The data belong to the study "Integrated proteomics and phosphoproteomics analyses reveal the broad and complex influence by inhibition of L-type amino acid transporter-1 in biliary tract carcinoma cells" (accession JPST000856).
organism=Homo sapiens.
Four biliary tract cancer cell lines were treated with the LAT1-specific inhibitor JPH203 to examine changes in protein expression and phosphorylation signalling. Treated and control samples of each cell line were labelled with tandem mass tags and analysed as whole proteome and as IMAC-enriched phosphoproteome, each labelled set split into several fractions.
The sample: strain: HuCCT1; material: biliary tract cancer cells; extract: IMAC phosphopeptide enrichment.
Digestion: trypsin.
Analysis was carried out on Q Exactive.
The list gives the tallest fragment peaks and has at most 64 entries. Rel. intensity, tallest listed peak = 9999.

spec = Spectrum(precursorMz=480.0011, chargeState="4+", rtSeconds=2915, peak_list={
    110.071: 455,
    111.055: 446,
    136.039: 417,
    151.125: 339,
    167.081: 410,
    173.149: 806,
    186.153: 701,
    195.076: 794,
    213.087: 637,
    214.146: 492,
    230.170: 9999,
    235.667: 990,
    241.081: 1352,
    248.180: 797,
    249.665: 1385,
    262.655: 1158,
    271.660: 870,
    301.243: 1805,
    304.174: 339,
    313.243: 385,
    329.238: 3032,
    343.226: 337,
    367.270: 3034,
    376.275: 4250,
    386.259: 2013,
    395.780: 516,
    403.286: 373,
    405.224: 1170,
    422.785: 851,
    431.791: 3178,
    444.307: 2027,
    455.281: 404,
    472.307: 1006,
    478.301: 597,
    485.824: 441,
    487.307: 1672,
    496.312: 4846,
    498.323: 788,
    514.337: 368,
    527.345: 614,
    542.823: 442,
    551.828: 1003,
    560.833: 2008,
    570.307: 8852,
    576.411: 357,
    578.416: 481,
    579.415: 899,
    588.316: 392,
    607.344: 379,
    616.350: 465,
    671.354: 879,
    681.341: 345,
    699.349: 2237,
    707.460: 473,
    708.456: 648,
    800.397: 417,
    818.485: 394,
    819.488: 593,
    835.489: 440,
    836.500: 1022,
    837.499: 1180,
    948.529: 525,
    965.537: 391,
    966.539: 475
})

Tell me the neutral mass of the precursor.
1915.975 Da [(m/z − 1.00728) × 4].

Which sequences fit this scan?
(tmt)-VGS(ph)DEEEEK(tmt)K(tmt)
Probability: 99%

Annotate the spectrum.
376.275 = y1; 367.270 = y2^2; 431.791 = y3^2; 496.312 = y4^2; 560.833 = y5^2; 329.238 = b1; 386.259 = b2; 422.785 = y3-H2O^2; 487.307 = y4-H2O^2; 551.828 = y5-H2O^2; 616.350 = y6-H2O^2; 455.281 = b3-H3PO4; 570.307 = b4-H3PO4; 699.349 = b5-H3PO4; 301.243 = a1; 230.170 = tag ion

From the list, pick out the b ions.
b1 and b2.

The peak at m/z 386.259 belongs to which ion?
You are looking at b2 at m/z 386.259, which corresponds to the first 2 residues (VG), charge 1+.

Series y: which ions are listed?
y1, y2, y3, y4 and y5.

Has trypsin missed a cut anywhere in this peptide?
Missed after K9; count 1.